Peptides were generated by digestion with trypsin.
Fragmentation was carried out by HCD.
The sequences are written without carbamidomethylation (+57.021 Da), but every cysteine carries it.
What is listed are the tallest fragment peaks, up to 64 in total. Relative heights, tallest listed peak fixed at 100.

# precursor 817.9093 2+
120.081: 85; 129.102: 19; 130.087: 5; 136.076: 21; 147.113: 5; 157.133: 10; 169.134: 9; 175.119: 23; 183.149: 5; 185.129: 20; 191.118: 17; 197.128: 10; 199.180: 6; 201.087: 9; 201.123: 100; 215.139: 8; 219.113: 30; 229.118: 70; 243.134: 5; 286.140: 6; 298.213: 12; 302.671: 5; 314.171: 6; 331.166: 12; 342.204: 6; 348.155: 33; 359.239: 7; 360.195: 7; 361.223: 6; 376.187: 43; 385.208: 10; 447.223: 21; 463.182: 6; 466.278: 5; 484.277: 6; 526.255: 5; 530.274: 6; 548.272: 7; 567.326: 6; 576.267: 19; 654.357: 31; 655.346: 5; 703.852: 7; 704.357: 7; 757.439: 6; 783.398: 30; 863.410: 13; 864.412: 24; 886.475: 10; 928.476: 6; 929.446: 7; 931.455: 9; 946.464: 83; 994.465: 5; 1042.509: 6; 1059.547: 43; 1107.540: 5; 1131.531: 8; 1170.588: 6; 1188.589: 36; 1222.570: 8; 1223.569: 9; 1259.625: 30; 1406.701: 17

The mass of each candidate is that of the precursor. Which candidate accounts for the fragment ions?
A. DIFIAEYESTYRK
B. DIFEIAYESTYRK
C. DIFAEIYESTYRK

C, namely DIFAEIYESTYRK.

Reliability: 0.99
Fragment assignments:
201.123 a2
120.081 immonium F
946.464 y7
229.118 b2
376.187 b3
1059.547 y8
1188.589 y9
348.155 int(FAE)
654.357 y5
1259.625 y10
783.398 y6
219.113 int(FA)
447.223 b4
136.076 immonium Y
129.102 y1-H2O
576.267 b5
191.118 int(FA-CO)
1406.701 y11
201.087 int(AE)
215.139 int(EI-CO)
548.272 a5
704.357 y11^2 M+1
703.852 y11^2
567.326 y4
314.171 int(AEI)
1170.588 y9-H2O
530.274 y8^2
243.134 int(EI)
130.087 y1-NH3
147.113 y1
466.278 y3